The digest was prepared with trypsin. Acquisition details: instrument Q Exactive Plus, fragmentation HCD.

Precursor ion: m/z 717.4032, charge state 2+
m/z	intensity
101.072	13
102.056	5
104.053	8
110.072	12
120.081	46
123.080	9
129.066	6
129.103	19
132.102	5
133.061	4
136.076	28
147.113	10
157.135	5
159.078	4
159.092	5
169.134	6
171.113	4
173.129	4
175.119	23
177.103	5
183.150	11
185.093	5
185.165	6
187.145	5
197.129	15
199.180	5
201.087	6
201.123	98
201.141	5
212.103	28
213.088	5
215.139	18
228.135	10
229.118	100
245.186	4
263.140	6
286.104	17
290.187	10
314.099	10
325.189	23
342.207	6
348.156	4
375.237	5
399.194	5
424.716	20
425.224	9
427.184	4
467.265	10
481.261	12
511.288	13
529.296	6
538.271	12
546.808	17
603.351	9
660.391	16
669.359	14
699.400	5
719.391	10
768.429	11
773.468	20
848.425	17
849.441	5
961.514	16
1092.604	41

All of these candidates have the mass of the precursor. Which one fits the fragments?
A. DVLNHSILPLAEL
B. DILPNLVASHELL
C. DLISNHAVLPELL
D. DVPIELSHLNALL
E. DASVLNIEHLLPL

B: DILPNLVASHELL.

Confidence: 99%
What each peak is: 229.12 [b2] | 201.12 [a2] | 1092.60 [y10] | 325.19 [internal-LPN] | 546.81 [y10++] | 669.36 [y6] | 511.29 [y4] | 110.07 [immonium H] | 768.43 [y7] | 603.35 [y11++] | 342.21 [b3] | 102.06 [immonium E] | 132.10 [y1] | 245.19 [y2]